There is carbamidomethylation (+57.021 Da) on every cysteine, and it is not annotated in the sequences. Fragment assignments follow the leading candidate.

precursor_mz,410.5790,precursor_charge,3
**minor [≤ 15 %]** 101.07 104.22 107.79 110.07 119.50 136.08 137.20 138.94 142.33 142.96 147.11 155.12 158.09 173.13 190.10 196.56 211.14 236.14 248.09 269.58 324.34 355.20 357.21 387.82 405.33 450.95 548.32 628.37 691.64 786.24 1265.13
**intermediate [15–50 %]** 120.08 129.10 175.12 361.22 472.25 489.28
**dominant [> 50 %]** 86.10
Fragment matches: 175.12 -> y1, 361.22 -> y3, 489.28 -> y4, 357.21 -> b3, 628.37 -> b6, 158.09 -> y1-NH3, 472.25 -> y4-NH3, 236.14 -> y4-H2O++, 86.10 -> L/I immonium, 101.07 -> Q immonium
Best match: KLDLASLQSVR, probability 99%
Mods: none
Chemical formula: C53H96N16O17
Calculated monoisotopic mass: 1228.7139 Da
Mass error: +1.0 ppm
Intensity explained: 50%
Bond coverage: 5 of 10
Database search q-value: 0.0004
Measured neutral mass: 1228.715 Da

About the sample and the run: Sample origin: Sparus aurata. Sample details: material: liver; trial: overcrowding; time: 54 days. The enzyme used for digestion was trypsin. Analysis was carried out on Q Exactive.